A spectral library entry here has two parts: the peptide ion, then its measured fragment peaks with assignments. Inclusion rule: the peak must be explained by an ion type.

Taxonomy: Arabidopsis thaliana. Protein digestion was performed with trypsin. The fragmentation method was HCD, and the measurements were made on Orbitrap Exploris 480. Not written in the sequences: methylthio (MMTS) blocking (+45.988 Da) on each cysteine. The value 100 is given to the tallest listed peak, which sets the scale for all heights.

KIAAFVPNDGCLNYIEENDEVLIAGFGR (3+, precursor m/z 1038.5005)
120.081 -> I=19 = imm(F)
136.076 -> I=46 = imm(Y)
175.119 -> I=9 = y1
200.141 -> I=7 = LN-28 internal
228.135 -> I=14 = LN internal
230.078 -> I=9 = ND internal
232.142 -> I=19 = y2
243.135 -> I=9 = IE internal
290.151 -> I=10 = AAF internal
327.131 -> I=13 = PND internal
379.210 -> I=14 = y3
384.154 -> I=7 = PNDG internal
389.220 -> I=25 = AAFV internal
436.232 -> I=58 = y4
507.269 -> I=100 = y5
531.330 -> I=19 = b5
602.401 -> I=36 = a6
620.352 -> I=56 = y6
630.399 -> I=91 = b6
638.321 -> I=8 = b12(2+)
646.238 -> I=13 = PNDGCL internal
733.437 -> I=67 = y7
776.872 -> I=22 = b14(2+)
832.502 -> I=30 = y8
943.543 -> I=11 = y9-18
961.550 -> I=21 = y9
1076.577 -> I=25 = y10
1162.544 -> I=19 = b11
1190.621 -> I=42 = y11
1275.630 -> I=9 = b12
1302.635 -> I=11 = y12-17
1319.665 -> I=42 = y12
1389.669 -> I=24 = b13
1430.700 -> I=15 = y13-18
1431.693 -> I=25 = y13-17
1448.708 -> I=95 = y13
1561.786 -> I=29 = y14
Match confidence: strong

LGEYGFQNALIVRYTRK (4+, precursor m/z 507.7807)
120.081 -> I=100 = imm(F)
129.103 -> I=6 = y1-18
136.076 -> I=25 = imm(Y)
143.118 -> I=4 = a2
147.113 -> I=3 = y1
158.093 -> I=3 = NA-28 internal
159.077 -> I=4 = GE-28 internal
171.113 -> I=11 = b2
177.103 -> I=8 = GF-28 internal
186.088 -> I=3 = NA internal
187.072 -> I=7 = GE internal
205.098 -> I=4 = GF internal
221.093 -> I=5 = YG internal
299.173 -> I=3 = NAL internal
300.156 -> I=9 = b3
350.136 -> I=6 = GEY internal
368.161 -> I=4 = YGF internal
407.157 -> I=5 = GEYG internal
411.751 -> I=6 = y6(2+)
463.220 -> I=4 = b4
468.294 -> I=26 = y7(2+)
492.245 -> I=9 = a5
502.230 -> I=3 = b5-18
516.324 -> I=4 = y8-17(2+)
520.242 -> I=12 = b5
524.836 -> I=42 = y8(2+)
560.355 -> I=26 = y9(2+)
617.376 -> I=76 = y10(2+)
639.315 -> I=6 = a6
667.311 -> I=4 = b6
672.892 -> I=34 = y11-17(2+)
681.406 -> I=26 = y11(2+)
706.401 -> I=3 = y5-17
746.428 -> I=3 = y12-17(2+)
754.940 -> I=4 = y12(2+)
774.939 -> I=6 = y13-17(2+)
783.452 -> I=13 = y13(2+)
805.468 -> I=4 = y6-17
856.472 -> I=3 = y14-17(2+)
864.986 -> I=4 = y14(2+)
918.552 -> I=4 = y7-17
Match confidence: very strong